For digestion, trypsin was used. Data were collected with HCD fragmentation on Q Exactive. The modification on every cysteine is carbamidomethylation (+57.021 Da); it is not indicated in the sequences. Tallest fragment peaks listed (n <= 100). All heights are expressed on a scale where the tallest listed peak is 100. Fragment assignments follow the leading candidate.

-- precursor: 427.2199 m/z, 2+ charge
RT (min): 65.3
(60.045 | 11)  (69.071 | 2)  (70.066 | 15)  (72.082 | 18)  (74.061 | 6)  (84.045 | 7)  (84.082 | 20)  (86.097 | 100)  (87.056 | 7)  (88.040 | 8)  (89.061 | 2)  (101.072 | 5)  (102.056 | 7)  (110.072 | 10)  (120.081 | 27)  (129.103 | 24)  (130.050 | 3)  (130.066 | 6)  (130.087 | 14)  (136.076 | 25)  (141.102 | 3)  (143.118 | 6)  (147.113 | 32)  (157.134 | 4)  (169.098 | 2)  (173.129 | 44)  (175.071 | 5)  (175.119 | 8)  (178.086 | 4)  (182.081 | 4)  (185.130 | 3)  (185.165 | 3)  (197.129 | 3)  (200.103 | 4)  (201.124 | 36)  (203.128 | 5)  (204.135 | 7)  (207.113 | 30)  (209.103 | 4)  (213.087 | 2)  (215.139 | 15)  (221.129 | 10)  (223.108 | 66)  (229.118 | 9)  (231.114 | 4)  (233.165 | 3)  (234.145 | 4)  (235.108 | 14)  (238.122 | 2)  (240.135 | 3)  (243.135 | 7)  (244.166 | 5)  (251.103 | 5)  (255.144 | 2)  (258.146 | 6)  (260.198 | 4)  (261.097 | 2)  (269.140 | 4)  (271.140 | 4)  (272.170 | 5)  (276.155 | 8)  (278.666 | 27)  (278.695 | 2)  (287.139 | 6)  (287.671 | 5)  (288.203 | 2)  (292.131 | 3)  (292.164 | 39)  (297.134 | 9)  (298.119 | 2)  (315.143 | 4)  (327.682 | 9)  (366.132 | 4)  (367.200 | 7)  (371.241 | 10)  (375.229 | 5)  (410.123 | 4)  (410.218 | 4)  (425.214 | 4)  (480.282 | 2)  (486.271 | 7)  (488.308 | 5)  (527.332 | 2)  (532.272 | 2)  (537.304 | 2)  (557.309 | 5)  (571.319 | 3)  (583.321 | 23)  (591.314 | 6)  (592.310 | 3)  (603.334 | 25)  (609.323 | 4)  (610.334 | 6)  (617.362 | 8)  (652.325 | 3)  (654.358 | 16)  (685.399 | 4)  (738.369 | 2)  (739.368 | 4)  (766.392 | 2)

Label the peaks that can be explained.
147.113 = y1 +K; 276.155 = y2 +E; 375.229 = y3 +V; 488.308 = y4 +L; 603.334 = y5 +D; 766.392 = y6 +Y; 251.103 = b2 +SY; 366.132 = b3 +D; 129.103 = y1-H2O; 130.087 = y1-NH3; 258.146 = y2-H2O; 60.045 = a1; 223.108 = a2; 72.082 = imm(V); 84.045 = imm(E-H2O); 84.082 = imm(K-NH3); 86.097 = imm(L/I); 88.040 = imm(D); 102.056 = imm(E); 136.076 = imm(Y)

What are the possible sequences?
SYDLVEK (confident, 99%)
Likely also present: SIAPDVPR (2+, m/z 427.74): 175.119 = y1; 201.124 = b2; 272.170 = y2; 371.241 = y3; 486.271 = y4; 583.321 = y5; 654.358 = y6